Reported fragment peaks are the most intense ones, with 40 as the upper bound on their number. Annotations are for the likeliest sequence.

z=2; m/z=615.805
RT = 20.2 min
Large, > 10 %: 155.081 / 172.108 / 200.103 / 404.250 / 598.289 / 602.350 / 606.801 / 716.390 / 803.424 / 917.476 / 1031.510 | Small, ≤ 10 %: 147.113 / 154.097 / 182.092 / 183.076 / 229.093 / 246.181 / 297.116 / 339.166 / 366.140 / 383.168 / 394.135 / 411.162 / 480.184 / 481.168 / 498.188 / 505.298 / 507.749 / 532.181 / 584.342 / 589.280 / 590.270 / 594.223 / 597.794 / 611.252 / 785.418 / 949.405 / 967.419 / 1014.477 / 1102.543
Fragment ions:
147.113 → y1 +K
246.181 → y2 +V
404.250 → y4 +GT
505.298 → y5 +T
602.350 → y6 +P
716.390 → y7 +N
803.424 → y8 +S
917.476 → y9 +N
1031.510 → y10 +N
1102.543 → y11 +A
200.103 → b2 +QA
584.342 → y6-H2O
785.418 → y8-H2O
1014.477 → y10-NH3
507.749 → y10-NH3(2+)
182.092 → b2-H2O
183.076 → b2-NH3
297.116 → b3-NH3
411.162 → b4-NH3
611.252 → b6-H2O
967.419 → b10-H2O
172.108 → a2
606.801 → precursor-H2O(2+)
229.093 → internal NN
Call: QANNSNPTGTVK 99%
Molecular formula: C49H83N17O20; Bond coverage: 10 of 11; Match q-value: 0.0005; Order not fixed by the main ion series: G9-T10

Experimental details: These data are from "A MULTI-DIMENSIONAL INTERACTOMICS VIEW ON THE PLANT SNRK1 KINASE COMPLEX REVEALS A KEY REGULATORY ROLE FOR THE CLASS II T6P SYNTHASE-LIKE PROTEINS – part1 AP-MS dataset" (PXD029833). The sample is from Arabidopsis thaliana. The protease here was trypsin.